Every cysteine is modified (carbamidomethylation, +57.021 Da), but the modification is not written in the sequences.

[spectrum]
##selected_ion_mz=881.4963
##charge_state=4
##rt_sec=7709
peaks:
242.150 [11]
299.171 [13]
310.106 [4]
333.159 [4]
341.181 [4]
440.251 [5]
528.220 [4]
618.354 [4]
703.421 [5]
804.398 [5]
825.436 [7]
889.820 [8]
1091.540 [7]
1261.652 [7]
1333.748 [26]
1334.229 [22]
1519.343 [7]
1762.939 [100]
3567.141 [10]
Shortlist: {"IQGIGAGFIPGNLDLKLIDKVVGITNEEAISTAR": 0.60, "another sequence or form": 0.40}
Neutral mass: 3521.956 Da
Fragment annotation: y6 (618.354), y10 (1091.540), y12 (1261.652), y25^2+ (1333.748), b2 (242.150), b3 (299.171), y29-NH3^2+ (1519.343), GAGF internal (333.159)

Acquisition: Sample species: Salmonella enterica subsp. enterica serovar Typhimurium str. 14028S. Conditions of this sample: strain: 14028s (NCTC 12023); genotype: wild type; material: whole cell lysate; treatment: growth temperature 20 °C; medium: LB medium. Proteins were subjected to digestion with trypsin. Instrument used: Q Exactive.